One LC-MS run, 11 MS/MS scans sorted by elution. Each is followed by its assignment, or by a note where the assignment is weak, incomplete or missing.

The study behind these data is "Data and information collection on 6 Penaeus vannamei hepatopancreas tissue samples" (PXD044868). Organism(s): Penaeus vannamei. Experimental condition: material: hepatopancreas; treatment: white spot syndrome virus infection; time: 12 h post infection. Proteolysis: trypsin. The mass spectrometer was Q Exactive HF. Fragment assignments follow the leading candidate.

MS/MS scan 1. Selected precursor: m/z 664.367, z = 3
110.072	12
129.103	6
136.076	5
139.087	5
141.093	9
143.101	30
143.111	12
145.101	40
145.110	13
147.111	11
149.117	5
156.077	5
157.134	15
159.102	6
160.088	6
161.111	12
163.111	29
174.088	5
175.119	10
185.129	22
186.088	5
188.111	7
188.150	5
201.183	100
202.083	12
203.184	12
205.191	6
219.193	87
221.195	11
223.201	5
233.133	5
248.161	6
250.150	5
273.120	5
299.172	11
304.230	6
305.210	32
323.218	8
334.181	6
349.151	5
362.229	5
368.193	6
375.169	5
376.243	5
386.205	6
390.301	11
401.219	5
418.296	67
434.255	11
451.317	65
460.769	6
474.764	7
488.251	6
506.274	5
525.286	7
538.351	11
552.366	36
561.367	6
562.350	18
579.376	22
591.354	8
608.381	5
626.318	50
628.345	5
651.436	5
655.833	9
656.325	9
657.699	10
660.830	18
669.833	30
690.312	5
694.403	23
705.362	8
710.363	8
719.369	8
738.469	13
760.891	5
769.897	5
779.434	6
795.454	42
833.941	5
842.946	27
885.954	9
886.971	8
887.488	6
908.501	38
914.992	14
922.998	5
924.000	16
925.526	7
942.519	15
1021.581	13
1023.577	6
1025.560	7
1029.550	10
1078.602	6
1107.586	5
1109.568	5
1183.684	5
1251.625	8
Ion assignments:
y1	451.317
b8^2	626.318
y2	552.366
whole tag	305.210
b9^2	669.833
b9-H2O^2	660.830
y4	738.469
p-H2O^3	657.699
b8	1251.625
b10-H2O^2	710.363
b2-NH3	591.354
b10^2	719.369
b5^2	474.764
b6^2	525.286
y7-H2O	1023.577
b11-H2O^2	760.891
b11^2	769.897
b2	608.381
y3	651.436
First choice: [iTRAQ8plex]-FRPNETSDSVTK[iTRAQ8plex] as its M+2 isotope
Certainty: very high, 99%
Also possible: nothing close
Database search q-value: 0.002 | Taxon: Penaeus vannamei | Neutral mass: 1990.079 Da (M+2 peak) | Order not fixed by the main ion series: F1-R2, P3-E5, S7-D8

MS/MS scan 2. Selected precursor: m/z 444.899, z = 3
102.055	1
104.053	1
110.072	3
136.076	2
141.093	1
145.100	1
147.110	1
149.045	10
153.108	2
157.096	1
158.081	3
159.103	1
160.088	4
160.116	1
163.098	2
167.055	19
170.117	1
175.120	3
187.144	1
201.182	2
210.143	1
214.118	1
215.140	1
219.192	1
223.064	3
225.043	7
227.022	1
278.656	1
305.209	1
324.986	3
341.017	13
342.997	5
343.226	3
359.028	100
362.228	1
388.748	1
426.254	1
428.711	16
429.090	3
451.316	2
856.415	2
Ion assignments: no assignments
First choice: none found
Neutral mass: 1331.675 Da

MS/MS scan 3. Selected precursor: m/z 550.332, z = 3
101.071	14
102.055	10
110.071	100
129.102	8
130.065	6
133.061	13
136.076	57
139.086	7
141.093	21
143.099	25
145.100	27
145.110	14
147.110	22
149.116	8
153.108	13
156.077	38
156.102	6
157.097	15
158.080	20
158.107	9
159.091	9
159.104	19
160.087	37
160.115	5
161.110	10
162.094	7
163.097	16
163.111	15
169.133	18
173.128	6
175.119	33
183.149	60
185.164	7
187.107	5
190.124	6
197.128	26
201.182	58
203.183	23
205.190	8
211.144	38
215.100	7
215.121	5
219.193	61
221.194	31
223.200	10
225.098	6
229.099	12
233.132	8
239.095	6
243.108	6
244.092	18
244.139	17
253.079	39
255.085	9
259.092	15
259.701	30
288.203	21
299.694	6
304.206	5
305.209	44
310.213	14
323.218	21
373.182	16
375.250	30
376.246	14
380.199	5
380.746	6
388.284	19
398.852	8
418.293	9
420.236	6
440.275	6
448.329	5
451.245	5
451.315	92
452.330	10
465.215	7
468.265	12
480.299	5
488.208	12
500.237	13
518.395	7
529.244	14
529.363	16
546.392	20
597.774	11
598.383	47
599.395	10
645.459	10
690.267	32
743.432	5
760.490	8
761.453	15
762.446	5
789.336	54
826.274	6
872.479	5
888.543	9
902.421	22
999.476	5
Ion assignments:
y1	451.315
imm(Y)	136.076
y2	598.383
whole tag	305.209
b2	546.392
b2-NH3	529.363
y3	761.453
imm(Q)	101.071
b3	645.459
b5	888.543
b4	760.490
a2	518.395
y2^2	299.694
b4^2	380.746
y3-H2O	743.432
y4-NH3	872.479
First choice: K[iTRAQ8plex]LVDQYFK[iTRAQ8plex]
Certainty: moderate, 75%
Also possible: none of these (very low, 25%)
Neutral mass: 1647.974 Da

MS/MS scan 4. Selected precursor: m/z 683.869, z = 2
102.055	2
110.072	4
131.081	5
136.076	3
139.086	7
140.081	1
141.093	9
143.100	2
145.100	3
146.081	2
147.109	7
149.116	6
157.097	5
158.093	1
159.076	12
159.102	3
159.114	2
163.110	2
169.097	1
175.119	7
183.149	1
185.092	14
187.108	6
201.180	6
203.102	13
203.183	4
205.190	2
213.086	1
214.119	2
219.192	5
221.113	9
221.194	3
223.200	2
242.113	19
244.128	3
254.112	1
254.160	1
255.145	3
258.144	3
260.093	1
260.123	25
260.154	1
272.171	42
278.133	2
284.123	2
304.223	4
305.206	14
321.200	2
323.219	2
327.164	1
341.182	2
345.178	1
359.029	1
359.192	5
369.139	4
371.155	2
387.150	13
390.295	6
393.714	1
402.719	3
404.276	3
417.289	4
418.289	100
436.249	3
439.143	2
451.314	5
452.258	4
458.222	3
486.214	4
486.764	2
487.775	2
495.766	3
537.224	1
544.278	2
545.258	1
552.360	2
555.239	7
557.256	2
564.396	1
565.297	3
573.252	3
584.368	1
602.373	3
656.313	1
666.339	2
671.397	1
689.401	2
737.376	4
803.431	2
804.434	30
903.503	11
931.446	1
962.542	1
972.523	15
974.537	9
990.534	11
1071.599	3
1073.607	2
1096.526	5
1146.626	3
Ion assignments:
b1	418.289
b5	804.434
y3-H2O	260.123
b7-H2O	972.523
internal PS	185.092
internal PSSD	387.150
y2-H2O	203.102
internal GT	159.076
b6	903.503
b7	990.534
y2	221.113
a1	390.295
internal VS	187.108
y4-H2O	359.192
internal GT-CO	131.081
internal VG	157.097
internal PSSDV	486.214
internal PSSDVS	573.252
b3	602.373
internal VGT	258.144
b8-H2O	1071.599
b9	1146.626
internal SVG	244.128
b4	689.401
y1-H2O	102.055
y3	278.133
internal VS-H2O	169.097
a7	962.542
b4-H2O	671.397
b3-H2O	584.368
internal SVGT	345.178
y10-H2O	931.446
First choice: [iTRAQ8plex]-LPSSDVSVGTT
Certainty: very high, 99%
Also possible: nothing close
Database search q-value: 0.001 | Neutral mass: 1365.723 Da | Order not fixed by the main ion series: P2-S3

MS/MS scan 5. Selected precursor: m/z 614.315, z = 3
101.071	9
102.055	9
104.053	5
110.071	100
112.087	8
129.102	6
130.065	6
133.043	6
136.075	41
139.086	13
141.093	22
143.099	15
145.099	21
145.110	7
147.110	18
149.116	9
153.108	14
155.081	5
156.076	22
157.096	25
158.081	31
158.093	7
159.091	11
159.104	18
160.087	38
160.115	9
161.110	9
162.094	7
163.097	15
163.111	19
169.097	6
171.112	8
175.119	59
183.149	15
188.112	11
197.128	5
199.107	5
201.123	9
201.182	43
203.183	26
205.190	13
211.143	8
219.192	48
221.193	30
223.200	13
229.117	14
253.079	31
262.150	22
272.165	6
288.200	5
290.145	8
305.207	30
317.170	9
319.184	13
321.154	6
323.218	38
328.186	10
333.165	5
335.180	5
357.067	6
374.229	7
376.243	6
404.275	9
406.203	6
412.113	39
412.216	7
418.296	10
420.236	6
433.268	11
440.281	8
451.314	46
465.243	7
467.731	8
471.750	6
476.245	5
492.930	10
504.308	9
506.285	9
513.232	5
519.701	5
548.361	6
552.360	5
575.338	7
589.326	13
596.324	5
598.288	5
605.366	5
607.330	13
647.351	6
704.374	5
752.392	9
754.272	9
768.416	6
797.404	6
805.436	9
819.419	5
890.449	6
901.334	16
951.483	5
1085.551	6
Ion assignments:
y1	175.119
imm(Y)	136.075
y2	262.150
y5	589.326
b1	433.268
b2	504.308
imm(Q)	101.071
y6	752.392
imm(E)	102.055
imm(R-NH3)	112.087
y8-NH3^2	467.731
y1-NH3	158.093
b3	575.338
b6	890.449
y8	951.483
b5	819.419
y4	476.245
First choice: [iTRAQ8plex]-QAAEN[Deamidated]AAQYLVDSR
Certainty: moderate, 75%
Also possible: none of these (very low, 25%)
Neutral mass: 1839.923 Da

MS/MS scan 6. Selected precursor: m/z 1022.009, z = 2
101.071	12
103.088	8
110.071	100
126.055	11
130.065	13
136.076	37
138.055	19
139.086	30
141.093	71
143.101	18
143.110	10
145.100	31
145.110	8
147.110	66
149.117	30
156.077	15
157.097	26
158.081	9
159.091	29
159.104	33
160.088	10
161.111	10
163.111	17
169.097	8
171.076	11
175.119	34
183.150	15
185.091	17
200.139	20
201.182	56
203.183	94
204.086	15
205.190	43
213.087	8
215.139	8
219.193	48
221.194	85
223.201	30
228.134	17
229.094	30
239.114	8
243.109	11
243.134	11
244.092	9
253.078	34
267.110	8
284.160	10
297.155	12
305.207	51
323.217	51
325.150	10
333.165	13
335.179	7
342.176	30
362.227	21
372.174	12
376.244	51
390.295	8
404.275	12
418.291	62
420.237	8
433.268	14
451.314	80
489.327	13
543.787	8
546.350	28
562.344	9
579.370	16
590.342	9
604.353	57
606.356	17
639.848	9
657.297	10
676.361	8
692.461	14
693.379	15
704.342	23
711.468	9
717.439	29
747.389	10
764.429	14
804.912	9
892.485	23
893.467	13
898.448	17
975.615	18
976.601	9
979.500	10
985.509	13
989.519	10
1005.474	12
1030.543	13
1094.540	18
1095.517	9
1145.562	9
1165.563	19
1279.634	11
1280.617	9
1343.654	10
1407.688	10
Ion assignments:
b1	418.291
imm(Y)	136.076
b2	546.350
b5	892.485
b8	1165.563
b7	1094.540
b3	693.379
b4	764.429
b7-CH4SO	1030.543
imm(Q)	101.071
b9	1279.634
b10	1407.688
b6	979.500
b4-NH3	747.389
a1	390.295
b3-NH3	676.361
First choice: [iTRAQ8plex]-LQM[Oxidation]AQSDANQINNLY
Certainty: moderate, 80%
Also possible: none of these (very low, 20%)
Neutral mass: 2042.003 Da

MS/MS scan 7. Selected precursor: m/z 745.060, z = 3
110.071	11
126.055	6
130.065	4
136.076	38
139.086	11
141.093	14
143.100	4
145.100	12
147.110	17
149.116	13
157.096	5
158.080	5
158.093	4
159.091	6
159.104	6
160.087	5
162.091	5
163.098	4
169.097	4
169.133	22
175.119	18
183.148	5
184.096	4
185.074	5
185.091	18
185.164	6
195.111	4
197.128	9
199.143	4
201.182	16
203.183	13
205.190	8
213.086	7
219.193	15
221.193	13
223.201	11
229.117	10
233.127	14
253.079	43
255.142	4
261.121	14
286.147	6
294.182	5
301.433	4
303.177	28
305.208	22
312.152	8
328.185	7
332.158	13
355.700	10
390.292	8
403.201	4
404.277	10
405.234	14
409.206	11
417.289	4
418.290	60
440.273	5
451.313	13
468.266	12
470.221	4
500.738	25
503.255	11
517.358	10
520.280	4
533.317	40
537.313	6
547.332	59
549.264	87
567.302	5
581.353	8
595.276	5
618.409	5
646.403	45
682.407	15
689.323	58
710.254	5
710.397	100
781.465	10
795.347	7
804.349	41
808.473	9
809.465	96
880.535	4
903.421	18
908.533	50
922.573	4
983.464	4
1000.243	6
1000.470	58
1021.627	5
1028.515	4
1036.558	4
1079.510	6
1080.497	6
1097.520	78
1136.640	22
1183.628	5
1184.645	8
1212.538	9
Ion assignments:
b3	710.397
b4	809.465
y10^2	549.264
y10	1097.520
b1	418.290
b2	547.332
y9	1000.470
y6	689.323
b5	908.533
y7	804.349
imm(Y)	136.076
y2	303.177
y9^2	500.738
b7	1136.640
internal PV-CO	169.133
y8	903.421
y1	175.119
internal DP-CO	185.091
a3	682.407
internal DPPV	409.206
y4	503.255
internal ID	229.117
internal PV	197.128
y11	1212.538
internal PVD	312.152
internal VID	328.185
internal DP	213.086
y10-H2O	1079.510
y10-NH3	1080.497
y2-NH3	286.147
internal PPV	294.182
b6	1021.627
internal VV	199.143
internal PP	195.111
y1-NH3	158.093
First choice: [iTRAQ8plex]-IEYVVIDPPVDGEAEQR
Certainty: very high, 99%
Also possible: nothing close
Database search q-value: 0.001 | Taxon: Penaeus vannamei | Neutral mass: 2232.158 Da | Order not fixed by the main ion series: G12-E13, A14-E15

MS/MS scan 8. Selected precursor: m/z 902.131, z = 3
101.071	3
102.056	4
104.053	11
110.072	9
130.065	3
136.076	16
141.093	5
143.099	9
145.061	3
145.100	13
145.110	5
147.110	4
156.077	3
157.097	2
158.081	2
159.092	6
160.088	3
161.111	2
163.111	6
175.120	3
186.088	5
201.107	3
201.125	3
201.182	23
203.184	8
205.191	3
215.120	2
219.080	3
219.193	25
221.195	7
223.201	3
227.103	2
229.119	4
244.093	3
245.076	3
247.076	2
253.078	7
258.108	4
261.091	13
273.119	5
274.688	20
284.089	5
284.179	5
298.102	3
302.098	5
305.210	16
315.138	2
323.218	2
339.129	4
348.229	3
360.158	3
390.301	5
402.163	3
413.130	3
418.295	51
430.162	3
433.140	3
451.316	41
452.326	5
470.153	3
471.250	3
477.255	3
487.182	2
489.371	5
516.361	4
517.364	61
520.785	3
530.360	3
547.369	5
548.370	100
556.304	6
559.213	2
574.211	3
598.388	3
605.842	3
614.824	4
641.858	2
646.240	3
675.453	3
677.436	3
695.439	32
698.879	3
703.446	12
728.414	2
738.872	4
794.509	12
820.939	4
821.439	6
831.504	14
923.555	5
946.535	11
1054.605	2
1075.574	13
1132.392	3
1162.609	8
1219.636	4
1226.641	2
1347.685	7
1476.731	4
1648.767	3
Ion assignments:
y2	548.370
b2	517.364
b1	418.295
y1	451.316
y3	695.439
y2^2	274.688
b4	831.504
internal ME	261.091
b6	1075.574
y4	794.509
b3	703.446
b5	946.535
imm(M)	104.053
b7	1162.609
b9	1347.685
imm(W)	159.092
a2	489.371
internal EGD	302.098
internal SGQ	273.119
internal GQ	186.088
y5	923.555
a1	390.301
internal EGD-H2O	284.089
b10	1476.731
b8	1219.636
imm(E)	102.056
internal EV	229.119
internal QE	258.108
internal EGDM	433.140
a3	675.453
internal EV-CO	201.125
y3^2	348.229
internal MEV	360.158
imm(Q)	101.071
b12	1648.767
internal DE	245.076
y2-H2O	530.360
internal ESGQ	402.163
internal SG	145.061
internal QD	244.093
internal DM-CO	219.080
y6	1054.605
y8	1226.641
internal DM	247.076
internal WQDE	559.213
First choice: [iTRAQ8plex]-LVWQDESGQEGDMEVFPK[iTRAQ8plex] as its M+2 isotope
Certainty: very high, 99%
Also possible: nothing close
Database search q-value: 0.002 | Taxon: Penaeus vannamei | Neutral mass: 2703.371 Da (M+2 peak) | Order not fixed by the main ion series: G11-D12

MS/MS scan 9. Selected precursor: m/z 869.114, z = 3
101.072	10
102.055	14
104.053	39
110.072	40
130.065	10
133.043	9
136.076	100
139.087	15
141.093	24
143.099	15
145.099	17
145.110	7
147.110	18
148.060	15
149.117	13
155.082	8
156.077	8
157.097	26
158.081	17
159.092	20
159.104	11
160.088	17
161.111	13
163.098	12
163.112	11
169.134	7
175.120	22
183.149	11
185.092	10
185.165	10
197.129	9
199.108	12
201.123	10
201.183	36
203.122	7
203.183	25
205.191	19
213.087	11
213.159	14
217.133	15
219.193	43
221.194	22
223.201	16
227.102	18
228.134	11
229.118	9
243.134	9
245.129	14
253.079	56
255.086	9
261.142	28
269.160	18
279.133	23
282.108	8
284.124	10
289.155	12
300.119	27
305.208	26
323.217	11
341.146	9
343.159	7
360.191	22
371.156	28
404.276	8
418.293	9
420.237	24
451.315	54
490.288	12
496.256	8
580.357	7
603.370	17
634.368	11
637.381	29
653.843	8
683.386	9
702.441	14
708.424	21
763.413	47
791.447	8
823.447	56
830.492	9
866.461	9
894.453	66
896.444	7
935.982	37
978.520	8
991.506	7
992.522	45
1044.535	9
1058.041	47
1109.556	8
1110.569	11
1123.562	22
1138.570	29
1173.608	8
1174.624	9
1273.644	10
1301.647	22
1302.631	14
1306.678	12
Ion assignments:
b16^2	1058.041
b15^2	992.522
imm(M)	104.053
b14^2	935.982
y2	261.142
whole tag	305.208
b17^2	1123.562
b3	603.370
y1	148.060
imm(E)	102.055
b4	702.441
b2	490.288
imm(Q)	101.072
y2-H2O	243.134
b5	830.492
b8	1174.624
First choice: [iTRAQ8plex]-GQIVQSQEPANREEIMMVLE
Certainty: very high, 99%
Also possible: nothing close
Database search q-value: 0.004 | Taxon: Penaeus vannamei | Neutral mass: 2604.320 Da | Order not fixed by the main ion series: G1-Q2, S6-E8, P9-E14

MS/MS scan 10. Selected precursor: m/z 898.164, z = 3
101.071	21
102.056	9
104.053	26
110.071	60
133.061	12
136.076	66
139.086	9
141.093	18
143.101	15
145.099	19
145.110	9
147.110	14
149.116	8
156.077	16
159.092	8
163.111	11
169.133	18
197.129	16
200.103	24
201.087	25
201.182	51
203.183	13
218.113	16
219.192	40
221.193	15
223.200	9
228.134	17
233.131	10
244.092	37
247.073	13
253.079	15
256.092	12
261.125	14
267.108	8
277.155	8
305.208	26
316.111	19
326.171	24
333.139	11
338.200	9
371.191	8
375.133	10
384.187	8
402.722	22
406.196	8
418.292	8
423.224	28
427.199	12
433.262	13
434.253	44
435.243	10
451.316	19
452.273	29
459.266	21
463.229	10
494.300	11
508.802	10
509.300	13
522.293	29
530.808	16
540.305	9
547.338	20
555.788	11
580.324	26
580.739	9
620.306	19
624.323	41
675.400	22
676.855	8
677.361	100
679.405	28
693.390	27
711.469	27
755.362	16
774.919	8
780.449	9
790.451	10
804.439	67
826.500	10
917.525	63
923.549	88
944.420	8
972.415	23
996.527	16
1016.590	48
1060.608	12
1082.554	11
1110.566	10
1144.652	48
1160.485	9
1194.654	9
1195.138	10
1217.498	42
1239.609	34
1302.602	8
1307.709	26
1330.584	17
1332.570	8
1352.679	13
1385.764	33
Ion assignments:
y5	923.549
b4	804.439
imm(Y)	136.076
b5	917.525
imm(H)	110.071
b6	1016.590
b7	1144.652
b1	434.253
y9	1385.764
y6-NH3^2	522.293
y9^2	693.390
y3	711.469
b8	1307.709
internal PVE	326.171
b3	675.400
imm(Q)	101.071
b2	547.338
y6^2	530.808
y6	1060.608
y4	826.500
internal PVEH	463.229
imm(E)	102.056
y10^2	774.919
internal LQE	371.191
First choice: [iTRAQ8plex]-ELQELVQYPVEHPDK[iTRAQ8plex]FL
Certainty: very high, 99%
Also possible: nothing close
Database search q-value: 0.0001 | Taxon: Penaeus vannamei | Neutral mass: 2691.470 Da | Order not fixed by the main ion series: P9-E11, K15-L17

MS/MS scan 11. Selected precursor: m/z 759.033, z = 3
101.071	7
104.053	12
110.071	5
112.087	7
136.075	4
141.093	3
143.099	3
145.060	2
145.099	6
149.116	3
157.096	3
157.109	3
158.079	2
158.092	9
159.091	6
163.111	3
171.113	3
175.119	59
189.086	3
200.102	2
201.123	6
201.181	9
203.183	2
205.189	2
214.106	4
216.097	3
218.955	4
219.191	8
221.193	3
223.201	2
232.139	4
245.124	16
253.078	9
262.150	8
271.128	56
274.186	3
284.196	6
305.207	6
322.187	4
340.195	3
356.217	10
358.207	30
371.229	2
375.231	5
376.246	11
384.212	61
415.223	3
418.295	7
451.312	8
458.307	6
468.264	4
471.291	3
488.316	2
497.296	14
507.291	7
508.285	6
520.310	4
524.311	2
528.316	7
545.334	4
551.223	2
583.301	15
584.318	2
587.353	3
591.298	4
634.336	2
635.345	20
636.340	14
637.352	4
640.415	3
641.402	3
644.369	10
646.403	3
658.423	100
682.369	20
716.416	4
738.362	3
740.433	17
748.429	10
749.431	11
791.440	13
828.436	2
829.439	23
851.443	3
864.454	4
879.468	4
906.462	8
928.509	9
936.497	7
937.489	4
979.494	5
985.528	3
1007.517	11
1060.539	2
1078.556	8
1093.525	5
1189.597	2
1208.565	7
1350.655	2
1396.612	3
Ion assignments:
y1	175.119
b3	635.345
y5	636.340
imm(M)	104.053
b1	376.246
y6	749.431
b4	748.429
y1-NH3	158.092
y10	1208.565
imm(Q)	101.071
b6	936.497
b2	507.291
imm(R-NH3)	112.087
y4	508.285
y9	1093.525
y8	979.494
y2	322.187
y7	864.454
b5	879.468
y1-H2O	157.109
y12	1396.612
First choice: [iTRAQ8plex]-AMQIMGMN[Deamidated]NDDIQSVFR
Certainty: moderate, 80%
Also possible: [iTRAQ8plex]-AMQIMGMNN[Deamidated]DDIQSVFR (very low, 5%); none of these (very low, 15%)
Taxon: Penaeus vannamei | Neutral mass: 2274.077 Da